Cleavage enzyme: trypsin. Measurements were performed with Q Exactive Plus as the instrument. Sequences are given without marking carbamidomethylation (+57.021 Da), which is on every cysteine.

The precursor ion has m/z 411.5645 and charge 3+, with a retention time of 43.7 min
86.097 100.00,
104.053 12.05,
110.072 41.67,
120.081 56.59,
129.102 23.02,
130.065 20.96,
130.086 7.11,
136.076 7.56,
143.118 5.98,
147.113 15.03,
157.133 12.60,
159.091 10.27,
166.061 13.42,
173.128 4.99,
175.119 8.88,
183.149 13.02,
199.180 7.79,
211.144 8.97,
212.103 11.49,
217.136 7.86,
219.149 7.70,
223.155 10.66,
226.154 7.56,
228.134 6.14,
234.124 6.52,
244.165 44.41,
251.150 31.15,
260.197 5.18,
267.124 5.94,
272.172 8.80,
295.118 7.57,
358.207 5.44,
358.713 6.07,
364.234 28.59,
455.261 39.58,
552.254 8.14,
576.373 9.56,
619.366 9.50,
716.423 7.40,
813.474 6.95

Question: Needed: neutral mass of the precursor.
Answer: Result 1231.672 Da; calc: (m/z − 1.00728) × 3.

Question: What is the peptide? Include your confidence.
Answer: LLHLWDPNPK
Match confidence: strong, 95%

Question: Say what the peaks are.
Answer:
147.11  y1
244.17  y2
358.21  y3
455.26  y4
228.13  y4^2
364.23  b3
129.10  y1-18
130.09  y1-17
226.15  y2-18
199.18  a2
212.10  internal-PN
223.16  internal-LH-28
251.15  internal-LH
552.25  internal-HLWD
86.10  imm(L/I)
110.07  imm(H)
159.09  imm(W)

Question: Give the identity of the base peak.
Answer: Assignment for m/z 86.097: imm(L/I), i.e. the immonium ion of leucine or isoleucine.

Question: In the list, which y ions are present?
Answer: y1, y2, y3 and y4.

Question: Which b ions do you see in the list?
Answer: b3.